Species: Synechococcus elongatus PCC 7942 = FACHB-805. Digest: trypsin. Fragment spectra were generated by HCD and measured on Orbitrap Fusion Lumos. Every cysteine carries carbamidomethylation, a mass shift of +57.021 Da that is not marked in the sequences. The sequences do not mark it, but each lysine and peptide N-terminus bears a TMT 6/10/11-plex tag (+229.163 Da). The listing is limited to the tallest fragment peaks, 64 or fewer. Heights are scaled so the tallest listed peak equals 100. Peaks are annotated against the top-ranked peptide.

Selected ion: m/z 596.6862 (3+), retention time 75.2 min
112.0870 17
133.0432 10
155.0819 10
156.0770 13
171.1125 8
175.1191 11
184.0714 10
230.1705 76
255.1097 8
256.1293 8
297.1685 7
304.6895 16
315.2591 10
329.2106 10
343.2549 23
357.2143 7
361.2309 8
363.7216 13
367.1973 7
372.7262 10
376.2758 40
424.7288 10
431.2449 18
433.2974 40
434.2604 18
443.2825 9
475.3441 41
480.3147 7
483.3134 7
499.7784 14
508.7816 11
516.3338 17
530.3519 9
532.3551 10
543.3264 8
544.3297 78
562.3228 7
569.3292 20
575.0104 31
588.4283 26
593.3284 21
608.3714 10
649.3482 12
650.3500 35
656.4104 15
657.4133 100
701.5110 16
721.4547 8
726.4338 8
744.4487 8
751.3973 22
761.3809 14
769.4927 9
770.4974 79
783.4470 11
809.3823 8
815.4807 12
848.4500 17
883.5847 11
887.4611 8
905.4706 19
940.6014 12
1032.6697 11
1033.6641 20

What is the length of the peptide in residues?
13 residues.

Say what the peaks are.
{"376.2758": "y(1)", "433.2974": "y(2)", "593.3284": "y(3)", "297.1685": "y(3)++", "650.3500": "y(4)", "751.3973": "y(5)", "848.4500": "y(6)", "424.7288": "y(6)++", "905.4706": "y(7)", "431.2449": "b(2)", "544.3297": "b(3)", "657.4133": "b(4)", "770.4974": "b(5)", "883.5847": "b(6)", "940.6014": "b(7)", "367.1973": "y(5)-H2O++", "887.4611": "y(7)-H2O", "516.3338": "a(3)", "155.0819": "internal GP", "171.1125": "internal IG", "256.1293": "internal GPT", "133.0432": "C(cam) immonium", "230.1705": "tag ion"}

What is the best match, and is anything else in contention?
SNILLIGPTGCGK
Assignment confidence: almost certain
Probably co-isolated: AAATISANSALIVK (3+, m/z 596.70): b(3) 443.2825, y(2) 475.3441, y(3) 588.4283, y(4) 701.5110, b(6) 744.4487, b(7) 815.4807